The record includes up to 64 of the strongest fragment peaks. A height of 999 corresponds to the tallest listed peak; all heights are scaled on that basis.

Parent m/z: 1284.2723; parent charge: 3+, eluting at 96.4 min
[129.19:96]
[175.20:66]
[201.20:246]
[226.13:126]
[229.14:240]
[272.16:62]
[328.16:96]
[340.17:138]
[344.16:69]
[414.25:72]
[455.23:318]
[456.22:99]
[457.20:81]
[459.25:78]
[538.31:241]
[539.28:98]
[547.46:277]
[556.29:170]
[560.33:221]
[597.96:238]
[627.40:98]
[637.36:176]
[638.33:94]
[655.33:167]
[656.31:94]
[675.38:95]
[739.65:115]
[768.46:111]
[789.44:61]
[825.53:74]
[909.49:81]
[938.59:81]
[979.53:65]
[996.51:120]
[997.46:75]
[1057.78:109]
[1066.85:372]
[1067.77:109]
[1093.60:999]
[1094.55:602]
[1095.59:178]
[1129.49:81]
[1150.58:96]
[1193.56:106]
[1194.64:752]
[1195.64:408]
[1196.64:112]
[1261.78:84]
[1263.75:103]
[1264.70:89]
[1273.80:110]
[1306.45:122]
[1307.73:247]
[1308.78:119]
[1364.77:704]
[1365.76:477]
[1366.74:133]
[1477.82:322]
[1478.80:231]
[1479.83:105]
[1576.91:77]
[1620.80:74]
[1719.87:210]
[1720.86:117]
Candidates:
1. DIVEDEDDDFLKGEVPQNDTVIGITPSSFDTHFR (0.99)
Monoisotopic mass: 3849.7857 Da
Bonds covered: 17 of 33
Species: Homo sapiens
Measured neutral mass: 3849.795 Da
Order not fixed by the main ion series: D1-I2, E4-F10, L11-E14, P16-T20, S28-F29, H32-F33
Assigned peaks:
1093.60  y9
1194.64  y10
1364.77  y12
1094.55  y9 M+1
1365.76  y12 M+1
1195.64  y10 M+1
1066.85  y19²⁺
1477.82  y13
455.23  y7²⁺
547.46  y9²⁺
1307.73  y11
201.20  a2
229.14  b2
597.96  y10²⁺
1478.80  y13 M+1
560.33  y4
1719.87  b15
996.51  y8
1308.78  y11 M+1
1720.86  b15 M+1
739.65  y13²⁺
1057.78  y19-H2O²⁺
1193.56  b10
1263.75  b23-H2O²⁺
328.16  b3
675.38  y5
909.49  y7
459.25  y3
1576.91  y14
997.46  y8 M+1
1620.80  b14
175.20  y1
979.53  y8-NH3

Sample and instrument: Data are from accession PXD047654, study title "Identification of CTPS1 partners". The sample under study is from Homo sapiens. Recorded for this sample: strain: HEK293T; material: cells; extract: GFP-Trap immunoprecipitate, on-bead tryptic digest. The protease used was trypsin. Note that the data were acquired on Orbitrap Fusion with HCD fragmentation. Fragment tolerance: 0.5 m/z.